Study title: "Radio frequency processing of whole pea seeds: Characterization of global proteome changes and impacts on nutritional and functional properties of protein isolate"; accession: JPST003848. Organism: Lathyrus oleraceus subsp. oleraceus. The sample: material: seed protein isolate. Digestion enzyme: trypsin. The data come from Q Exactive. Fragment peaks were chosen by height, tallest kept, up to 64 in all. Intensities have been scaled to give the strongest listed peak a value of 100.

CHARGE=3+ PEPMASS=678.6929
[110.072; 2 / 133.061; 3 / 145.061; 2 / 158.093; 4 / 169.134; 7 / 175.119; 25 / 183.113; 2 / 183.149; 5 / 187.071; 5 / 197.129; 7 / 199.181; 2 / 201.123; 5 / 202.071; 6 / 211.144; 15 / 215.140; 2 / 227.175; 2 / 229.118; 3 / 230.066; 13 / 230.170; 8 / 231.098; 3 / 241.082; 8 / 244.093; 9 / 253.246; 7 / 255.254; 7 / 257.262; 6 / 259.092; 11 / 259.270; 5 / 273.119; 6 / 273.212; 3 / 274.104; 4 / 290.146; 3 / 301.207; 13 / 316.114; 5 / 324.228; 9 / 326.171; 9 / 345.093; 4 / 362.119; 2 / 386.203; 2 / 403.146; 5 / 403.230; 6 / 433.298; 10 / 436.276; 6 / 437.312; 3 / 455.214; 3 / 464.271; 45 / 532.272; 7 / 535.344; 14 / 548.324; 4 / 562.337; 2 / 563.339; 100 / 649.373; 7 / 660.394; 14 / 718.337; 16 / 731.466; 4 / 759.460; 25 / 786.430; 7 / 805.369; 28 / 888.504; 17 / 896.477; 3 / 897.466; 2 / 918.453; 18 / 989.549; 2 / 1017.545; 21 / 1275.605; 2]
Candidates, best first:
- [+229.1629]-AYVPVEEVLSGEEIDR, 99%
Mass error: +2.4 ppm; Backbone bonds with an ion: 14 of 15; Neutral mass: 2033.057 Da; Order taken from the database: G11-E12
Fragment annotation: 145.061 internal SG | 158.093 y(1)-NH3 | 169.134 internal VP-CO | 175.119 y(1) | 183.113 internal LS-H2O | 187.071 internal GE | 197.129 internal VP | 201.123 internal LS | 229.118 internal VE | 230.170 cleaved tag | 231.098 internal EE-CO | 241.082 internal EE-H2O | 259.092 internal EE | 273.119 y(2)-NH3 | 273.212 a(1) | 274.104 internal SGE | 290.146 y(2) | 301.207 b(1) | 316.114 internal GEE | 326.171 internal PVE | 386.203 y(3)-NH3 | 403.146 internal SGEE | 403.230 y(3) | 436.276 a(2) | 455.214 internal PVEE | 464.271 b(2) | 532.272 y(4) | 535.344 a(3) | 563.339 b(3) | 660.394 b(4) | 718.337 y(6) | 731.466 a(5) | 759.460 b(5) | 805.369 y(7) | 888.504 b(6) | 918.453 y(8) | 989.549 a(7) | 1017.545 b(7) | 1275.605 y(11)